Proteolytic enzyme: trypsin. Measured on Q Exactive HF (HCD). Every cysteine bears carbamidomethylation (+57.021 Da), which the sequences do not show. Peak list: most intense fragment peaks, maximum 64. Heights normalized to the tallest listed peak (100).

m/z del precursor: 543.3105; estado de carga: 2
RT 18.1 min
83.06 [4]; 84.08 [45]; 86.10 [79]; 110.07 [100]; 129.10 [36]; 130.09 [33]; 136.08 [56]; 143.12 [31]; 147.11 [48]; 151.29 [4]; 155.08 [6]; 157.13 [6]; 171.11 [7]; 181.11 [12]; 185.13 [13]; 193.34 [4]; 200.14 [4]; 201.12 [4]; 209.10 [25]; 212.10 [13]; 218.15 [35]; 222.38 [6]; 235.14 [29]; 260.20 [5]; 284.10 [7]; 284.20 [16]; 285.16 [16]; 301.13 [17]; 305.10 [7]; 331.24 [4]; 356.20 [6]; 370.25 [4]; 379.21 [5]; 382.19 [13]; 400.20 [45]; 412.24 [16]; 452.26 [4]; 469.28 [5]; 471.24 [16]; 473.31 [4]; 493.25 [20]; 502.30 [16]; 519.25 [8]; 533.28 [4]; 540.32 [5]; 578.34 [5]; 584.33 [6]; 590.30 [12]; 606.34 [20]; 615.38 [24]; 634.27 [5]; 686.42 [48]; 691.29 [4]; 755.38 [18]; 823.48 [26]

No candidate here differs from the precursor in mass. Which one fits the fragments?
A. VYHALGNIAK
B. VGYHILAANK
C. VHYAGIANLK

A fits best.

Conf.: 99%
Annotation:
imm H: 110.07
imm L/I: 86.10
imm Y: 136.08
y(7)+: 686.42
y(1)+: 147.11
b(3)+: 400.20
imm K-NH3: 84.08
y(1)-H2O+: 129.10
y(2)+: 218.15
y(1)-NH3+: 130.09
internal LG-CO: 143.12
a(2)+: 235.14
y(8)+: 823.48
internal HA: 209.10
y(6)+: 615.38
b(7)+: 755.38
internal YH: 301.13
b(4)+: 471.24
y(5)+: 502.30
internal LGN: 285.16
y(8)++: 412.24
b(3)-H2O+: 382.19
internal AL: 185.13
internal HA-CO: 181.11
internal LG: 171.11
internal ALGN: 356.20
b(5)+: 584.33
internal AL-CO: 157.13
internal HALG: 379.21
y(2)-NH3+: 201.12
y(3)+: 331.24
y(2)-H2O+: 200.14